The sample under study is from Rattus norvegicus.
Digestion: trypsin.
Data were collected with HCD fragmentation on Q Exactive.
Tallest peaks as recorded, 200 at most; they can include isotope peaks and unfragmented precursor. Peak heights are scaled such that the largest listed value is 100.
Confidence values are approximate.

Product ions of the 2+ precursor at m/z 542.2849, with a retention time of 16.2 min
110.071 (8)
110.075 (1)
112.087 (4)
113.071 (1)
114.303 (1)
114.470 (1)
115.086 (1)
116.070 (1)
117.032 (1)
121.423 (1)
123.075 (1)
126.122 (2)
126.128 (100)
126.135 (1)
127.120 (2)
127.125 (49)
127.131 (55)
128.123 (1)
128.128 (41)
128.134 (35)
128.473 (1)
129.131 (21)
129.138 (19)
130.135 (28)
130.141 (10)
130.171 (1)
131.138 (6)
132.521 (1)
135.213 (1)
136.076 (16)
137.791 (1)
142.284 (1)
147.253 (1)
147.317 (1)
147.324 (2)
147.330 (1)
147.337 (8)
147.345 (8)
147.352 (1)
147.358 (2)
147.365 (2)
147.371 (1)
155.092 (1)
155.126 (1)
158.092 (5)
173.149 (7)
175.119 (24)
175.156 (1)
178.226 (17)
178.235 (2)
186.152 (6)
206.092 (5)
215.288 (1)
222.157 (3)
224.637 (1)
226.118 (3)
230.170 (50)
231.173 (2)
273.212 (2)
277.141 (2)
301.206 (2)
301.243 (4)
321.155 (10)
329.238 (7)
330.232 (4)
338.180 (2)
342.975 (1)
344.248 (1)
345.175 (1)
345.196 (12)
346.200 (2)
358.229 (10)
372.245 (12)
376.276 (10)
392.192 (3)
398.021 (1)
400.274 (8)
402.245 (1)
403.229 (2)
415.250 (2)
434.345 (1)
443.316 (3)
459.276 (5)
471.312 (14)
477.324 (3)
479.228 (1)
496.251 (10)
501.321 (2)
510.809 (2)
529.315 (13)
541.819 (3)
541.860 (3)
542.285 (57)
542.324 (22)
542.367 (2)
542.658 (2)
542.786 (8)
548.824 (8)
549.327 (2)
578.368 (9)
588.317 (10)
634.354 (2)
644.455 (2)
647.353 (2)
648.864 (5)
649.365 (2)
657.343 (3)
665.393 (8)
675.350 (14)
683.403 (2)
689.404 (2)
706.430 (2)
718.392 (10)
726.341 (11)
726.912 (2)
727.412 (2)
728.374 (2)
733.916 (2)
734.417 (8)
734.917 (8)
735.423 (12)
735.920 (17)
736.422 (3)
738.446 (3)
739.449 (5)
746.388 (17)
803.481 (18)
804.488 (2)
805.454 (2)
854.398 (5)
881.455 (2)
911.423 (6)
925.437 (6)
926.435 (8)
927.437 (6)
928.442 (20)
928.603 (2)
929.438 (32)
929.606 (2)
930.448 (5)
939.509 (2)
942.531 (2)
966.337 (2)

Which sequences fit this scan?
[+229.1629]-QTESAYR [confident]

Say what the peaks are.
- immonium R-NH3, 112.087
- reporter ion, 126.122
- reporter ion, 126.128
- reporter ion, 126.135
- reporter ion, 127.120
- reporter ion, 127.125
- reporter ion, 127.131
- reporter ion, 128.123
- reporter ion, 128.128
- reporter ion, 128.134
- reporter ion, 129.131
- reporter ion, 129.138
- reporter ion, 130.135
- reporter ion, 130.141
- reporter ion, 131.138
- immonium Y, 136.076
- y1-NH3, 158.092
- y1, 175.119
- tag ion, 230.170
- tag ion 13C, 231.173
- y2-NH3, 321.155
- a1, 330.232
- y2, 338.180
- b1, 358.229
- y3-NH3, 392.192
- b2, 459.276
- y4-NH3, 479.228
- y4, 496.251
- precursor²⁺, 542.285
- b3, 588.317
- a4, 647.353
- b4-H2O, 657.343
- b4, 675.350
- a5, 718.392
- y6, 726.341
- b5-H2O, 728.374
- b5, 746.388
Likely co-fragmented peptide: [+229.1629]-VAEHRPQTTK[+229.1629] [z=3] - y1 376.276, b2 400.274, y2 477.324, b3 529.315, y3 578.368, y4 706.430, y5 803.481